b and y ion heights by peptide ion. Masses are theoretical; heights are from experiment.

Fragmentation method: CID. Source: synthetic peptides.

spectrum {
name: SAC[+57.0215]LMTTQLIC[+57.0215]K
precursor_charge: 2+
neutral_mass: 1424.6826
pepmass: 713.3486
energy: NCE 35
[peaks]
307.143 ... 454 (y2+)
319.107 ... 151 (b3+)
381.713 ... 61 (y6++)
420.228 ... 333 (y3+)
432.191 ... 212 (b4+)
533.312 ... 545 (y4+)
554.299 ... 61 (y9++)
563.232 ... 242 (b5+)
634.314 ... 818 (y10++)
661.370 ... 424 (y5+)
664.279 ... 424 (b6+)
669.833 ... 303 (y11++)
762.418 ... 545 (y6+)
765.327 ... 182 (b7+)
863.466 ... 999 (y7+)
893.386 ... 272 (b8+)
994.506 ... 757 (y8+)
1006.470 ... 394 (b9+)
1107.590 ... 212 (y9+)
1119.554 ... 484 (b10+)
1279.584 ... 394 (b11+)
}

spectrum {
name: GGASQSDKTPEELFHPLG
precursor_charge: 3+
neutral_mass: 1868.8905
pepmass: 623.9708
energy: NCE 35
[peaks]
273.119 ... 30 (b4+)
285.655 ... 20 (y5++)
286.176 ... 110 (y3+)
342.197 ... 10 (y6++)
366.170 ... 30 (b8++)
401.178 ... 60 (b5+)
406.719 ... 20 (y7++)
416.693 ... 50 (b9++)
423.235 ... 70 (y4+)
465.220 ... 40 (b10++)
471.240 ... 10 (y8++)
488.210 ... 20 (b6+)
519.766 ... 999 (y9++)
529.741 ... 80 (b11++)
570.303 ... 360 (y5+)
594.262 ... 110 (b12++)
603.237 ... 70 (b7+)
634.338 ... 30 (y11++)
650.804 ... 90 (b13++)
683.388 ... 170 (y6+)
691.851 ... 160 (y12++)
724.339 ... 120 (b14++)
731.332 ... 50 (b8+)
735.367 ... 589 (y13++)
792.868 ... 250 (b15++)
799.396 ... 240 (y14++)
812.430 ... 180 (y7+)
832.380 ... 430 (b9+)
841.394 ... 10 (b16++)
842.912 ... 200 (y15++)
878.431 ... 20 (y16++)
897.936 ... 10 (b17++)
941.473 ... 70 (y8+)
1038.526 ... 150 (y9+)
1058.475 ... 20 (b11+)
}

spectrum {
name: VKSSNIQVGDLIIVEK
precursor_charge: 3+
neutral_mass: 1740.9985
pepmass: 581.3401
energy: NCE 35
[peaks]
228.171 ... 133 (b2+)
258.642 ... 22 (b5++)
276.155 ... 55 (y2+)
301.200 ... 55 (y5++)
315.203 ... 89 (b3+)
357.742 ... 33 (y6++)
375.224 ... 155 (y3+)
379.214 ... 300 (b7++)
402.235 ... 33 (b4+)
415.255 ... 155 (y7++)
428.748 ... 311 (b8++)
443.766 ... 22 (y8++)
457.259 ... 89 (b9++)
488.308 ... 400 (y4+)
493.300 ... 278 (y9++)
514.772 ... 133 (b10++)
516.278 ... 111 (b5+)
557.329 ... 477 (y10++)
571.314 ... 278 (b11++)
601.392 ... 455 (y5+)
613.871 ... 166 (y11++)
627.856 ... 244 (b12++)
629.362 ... 311 (b6+)
670.893 ... 33 (y12++)
684.398 ... 166 (b13++)
714.476 ... 189 (y6+)
733.932 ... 67 (b14++)
757.420 ... 500 (b7+)
798.454 ... 89 (b15++)
821.972 ... 144 (y15++)
829.503 ... 211 (y7+)
856.489 ... 67 (b8+)
886.524 ... 999 (y8+)
913.510 ... 33 (b9+)
985.593 ... 400 (y9+)
1028.537 ... 33 (b10+)
1113.651 ... 22 (y10+)
}

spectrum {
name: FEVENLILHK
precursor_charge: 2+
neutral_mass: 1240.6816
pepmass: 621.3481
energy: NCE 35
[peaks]
277.118 ... 10 (b2+)
284.172 ... 150 (y2+)
376.187 ... 120 (b3+)
397.256 ... 370 (y3+)
433.758 ... 10 (y7++)
483.293 ... 859 (y8++)
505.229 ... 80 (b4+)
510.340 ... 350 (y4+)
547.814 ... 90 (y9++)
548.295 ... 110 (b9++)
623.424 ... 80 (y5+)
732.356 ... 130 (b6+)
737.467 ... 539 (y6+)
845.440 ... 100 (b7+)
866.509 ... 729 (y7+)
958.524 ... 70 (b8+)
965.578 ... 999 (y8+)
1094.620 ... 40 (y9+)
1095.583 ... 270 (b9+)
}

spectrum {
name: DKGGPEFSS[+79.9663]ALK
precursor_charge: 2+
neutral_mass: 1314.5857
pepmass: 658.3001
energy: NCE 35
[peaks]
244.129 ... 30 (b2+)
260.197 ... 40 (y2+)
301.151 ... 20 (b3+)
331.234 ... 20 (y3+)
358.172 ... 20 (b4+)
498.232 ... 10 (y4+)
584.267 ... 30 (b6+)
585.264 ... 40 (y5+)
600.787 ... 999 (y11++)
731.336 ... 20 (b7+)
732.333 ... 30 (y6+)
861.375 ... 10 (y7+)
958.428 ... 30 (y8+)
1015.450 ... 10 (y9+)
1056.403 ... 10 (b10+)
1072.471 ... 60 (y10+)
1169.487 ... 30 (b11+)
}